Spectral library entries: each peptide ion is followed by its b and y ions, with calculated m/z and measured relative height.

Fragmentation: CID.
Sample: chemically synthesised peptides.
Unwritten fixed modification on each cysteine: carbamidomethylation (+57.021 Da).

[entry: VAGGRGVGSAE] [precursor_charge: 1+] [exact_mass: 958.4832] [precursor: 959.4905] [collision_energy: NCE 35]
• {285.156, 16} b4
• {363.151, 17} y4
• {441.257, 763} b5
• {462.219, 25} y5
• {498.278, 133} b6
• {519.241, 94} y6
• {597.347, 133} b7
• {654.368, 137} b8
• {675.342, 124} y7
• {732.363, 175} y8
• {741.400, 243} b9
• {789.385, 461} y9
• {812.437, 1000} b10
• {860.422, 81} y10
END

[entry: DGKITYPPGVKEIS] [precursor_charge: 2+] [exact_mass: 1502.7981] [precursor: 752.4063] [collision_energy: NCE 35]
• {219.134, 2} y2
• {301.151, 21} b3
• {348.177, 4} y3
• {365.211, 1} y7²⁺
• {388.203, 2} b7²⁺
• {414.235, 99} b4
• {436.729, 3} b8²⁺
• {465.240, 4} b9²⁺
• {476.271, 43} y4
• {495.269, 4} y9²⁺
• {515.282, 56} b5
• {545.793, 11} y10²⁺
• {575.340, 15} y5
• {578.822, 20} b11²⁺
• {602.335, 10} y11²⁺
• {632.361, 28} y6
• {643.343, 210} b12²⁺
• {666.382, 57} y12²⁺
• {678.346, 532} b6
• {694.893, 314} y13²⁺
• {699.885, 386} b13²⁺
• {729.414, 98} y7
• {775.398, 22} b7
• {826.467, 1000} y8
• {872.451, 24} b8
• {929.473, 7} b9
• {989.530, 111} y9
• {1028.541, 67} b10
• {1090.578, 159} y10
• {1156.636, 30} b11
• {1203.662, 84} y11
• {1285.679, 15} b12
• {1331.757, 1} y12
• {1388.778, 1} y13
• {1398.763, 2} b13
END

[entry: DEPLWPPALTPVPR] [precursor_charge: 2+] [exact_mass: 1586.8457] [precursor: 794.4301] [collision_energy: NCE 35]
• {245.077, 2} b2
• {272.172, 5} y2
• {342.130, 13} b3
• {371.240, 1} y3
• {377.235, 1} y7²⁺
• {425.761, 1} y8²⁺
• {455.214, 63} b4
• {468.293, 18} y4
• {474.287, 39} y9²⁺
• {567.327, 17} y10²⁺
• {569.341, 34} y5
• {641.293, 502} b5
• {672.395, 272} y12²⁺
• {682.425, 13} y6
• {736.917, 7} y13²⁺
• {738.346, 11} b6
• {753.462, 4} y7
• {850.515, 18} y8
• {906.436, 9} b8
• {947.567, 1000} y9
• {1019.520, 25} b9
• {1120.567, 13} b10
• {1133.647, 48} y10
• {1246.731, 3} y11
• {1316.688, 8} b12
• {1343.783, 2} y12
• {1413.741, 1} b13
END

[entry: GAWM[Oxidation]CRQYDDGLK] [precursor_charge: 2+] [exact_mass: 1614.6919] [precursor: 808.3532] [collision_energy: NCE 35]
• {315.145, 33} b3
• {317.218, 281} y3
• {389.660, 33} b6²⁺
• {432.245, 341} y4
• {453.689, 32} b7²⁺
• {462.181, 41} b4
• {497.751, 42} y8²⁺
• {535.221, 4} b8²⁺
• {547.272, 49} y5
• {592.734, 25} b9²⁺
• {622.211, 49} b5
• {650.248, 26} b10²⁺
• {651.284, 82} y10²⁺
• {678.758, 103} b11²⁺
• {710.336, 121} y6
• {735.300, 137} b12²⁺
• {744.324, 1000} y11²⁺
• {779.842, 120} y12²⁺
• {838.394, 42} y7
• {906.371, 4} b7
• {1069.434, 71} b8
• {1154.526, 6} y9
• {1184.461, 306} b9
• {1299.488, 324} b10
• {1301.561, 15} y10
• {1356.510, 19} b11
• {1469.594, 69} b12
• {1487.641, 23} y11
END

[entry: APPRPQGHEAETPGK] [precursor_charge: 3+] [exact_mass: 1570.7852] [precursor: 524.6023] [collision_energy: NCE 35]
• {147.113, 1} y1
• {151.097, 1} y3²⁺
• {169.097, 43} b2
• {204.134, 12} y2
• {260.156, 1} b5²⁺
• {266.142, 2} y5²⁺
• {266.150, 2} b3
• {301.187, 76} y3
• {324.185, 4} b6²⁺
• {352.696, 4} b7²⁺
• {366.182, 2} y7²⁺
• {402.235, 65} y4
• {421.225, 133} b8²⁺
• {422.251, 21} b4
• {434.712, 23} y8²⁺
• {485.746, 195} b9²⁺
• {519.304, 63} b5
• {531.277, 10} y5
• {585.786, 69} b11²⁺
• {602.314, 122} y6
• {647.362, 20} b6
• {653.829, 20} y12²⁺
• {684.836, 18} b13²⁺
• {702.355, 1000} y13²⁺
• {704.384, 63} b7
• {713.347, 100} b14²⁺
• {731.357, 102} y7
• {750.881, 86} y14²⁺
• {841.443, 10} b8
• {868.416, 3} y8
• {925.437, 7} y9
• {970.485, 4} b9
• {1041.522, 1} b10
• {1053.496, 1} y10
• {1150.549, 9} y11
• {1170.565, 2} b11
• {1271.613, 1} b12
END

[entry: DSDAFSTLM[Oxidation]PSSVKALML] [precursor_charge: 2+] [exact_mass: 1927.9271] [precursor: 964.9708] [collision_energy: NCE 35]
• {318.093, 12} b3
• {376.226, 33} y3
• {389.130, 43} b4
• {447.264, 25} y4
• {473.276, 17} y9²⁺
• {536.199, 82} b5
• {575.359, 203} y5
• {603.335, 29} y11²⁺
• {623.231, 29} b6
• {674.427, 53} y6
• {697.375, 52} y13²⁺
• {724.278, 60} b7
• {761.459, 141} y7
• {777.361, 432} b15²⁺
• {806.428, 61} y15²⁺
• {833.903, 307} b16²⁺
• {837.362, 136} b8
• {848.491, 209} y8
• {863.941, 73} y16²⁺
• {899.424, 1000} b17²⁺
• {907.457, 55} y17²⁺
• {945.544, 581} y9
• {984.398, 212} b9
• {1081.451, 19} b10
• {1092.579, 233} y10
• {1168.483, 97} b11
• {1205.663, 82} y11
• {1255.515, 26} b12
• {1306.711, 59} y12
• {1354.583, 95} b13
• {1393.743, 124} y13
• {1482.678, 31} b14
• {1540.811, 33} y14
• {1553.715, 61} b15
• {1611.849, 23} y15
• {1666.799, 157} b16
• {1797.840, 5} b17
END

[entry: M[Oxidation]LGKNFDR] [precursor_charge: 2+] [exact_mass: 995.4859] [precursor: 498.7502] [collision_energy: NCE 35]
• {175.119, 558} y1
• {261.127, 216} b2
• {276.132, 190} y4²⁺
• {280.647, 3} b5²⁺
• {290.146, 69} y2
• {318.148, 96} b3
• {340.180, 41} y5²⁺
• {354.181, 11} b6²⁺
• {368.690, 189} y6²⁺
• {411.694, 36} b7²⁺
• {425.233, 416} y7²⁺
• {437.214, 183} y3
• {446.243, 86} b4
• {551.257, 609} y4
• {560.286, 34} b5
• {679.352, 195} y5
• {707.354, 30} b6
• {736.374, 1000} y6
• {822.381, 547} b7
• {849.458, 85} y7
END

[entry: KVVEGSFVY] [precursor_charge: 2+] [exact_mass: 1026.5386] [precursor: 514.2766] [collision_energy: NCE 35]
• {182.081, 351} y1
• {228.171, 8} b2
• {257.155, 1} b5²⁺
• {281.150, 122} y2
• {327.239, 105} b3
• {374.205, 16} b7²⁺
• {423.740, 210} b8²⁺
• {428.218, 33} y3
• {456.282, 108} b4
• {515.250, 1} y4
• {572.271, 76} y5
• {600.335, 51} b6
• {701.314, 134} y6
• {747.404, 266} b7
• {800.383, 21} y7
• {846.472, 1000} b8
• {899.451, 1} y8
END

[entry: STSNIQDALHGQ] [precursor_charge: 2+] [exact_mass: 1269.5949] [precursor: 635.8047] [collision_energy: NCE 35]
• {189.087, 21} b2
• {204.098, 32} y2
• {276.119, 6} b3
• {320.656, 1} y6²⁺
• {341.157, 381} y3
• {384.685, 6} y7²⁺
• {390.162, 68} b4
• {441.227, 40} y8²⁺
• {454.241, 174} y4
• {498.249, 19} y9²⁺
• {503.246, 421} b5
• {525.278, 256} y5
• {541.765, 432} y10²⁺
• {562.770, 20} b11²⁺
• {592.289, 29} y11²⁺
• {631.305, 1} b6
• {640.305, 147} y6
• {746.332, 83} b7
• {768.363, 1000} y7
• {817.369, 40} b8
• {881.448, 219} y8
• {930.453, 112} b9
• {995.490, 112} y9
• {1067.512, 84} b10
• {1082.522, 138} y10
• {1124.533, 48} b11
• {1183.570, 1} y11
END

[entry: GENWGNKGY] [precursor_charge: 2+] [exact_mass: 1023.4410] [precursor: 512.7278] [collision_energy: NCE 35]
• {182.081, 198} y1
• {187.071, 133} b2
• {239.103, 273} y2
• {241.124, 1} y4²⁺
• {301.114, 259} b3
• {362.674, 18} y6²⁺
• {367.198, 118} y3
• {393.680, 12} b7²⁺
• {419.696, 644} y7²⁺
• {422.191, 58} b8²⁺
• {481.241, 218} y4
• {484.217, 21} y8²⁺
• {487.194, 366} b4
• {538.262, 1000} y5
• {544.215, 56} b5
• {658.258, 60} b6
• {724.341, 368} y6
• {786.353, 271} b7
• {838.384, 290} y7
• {843.374, 403} b8
END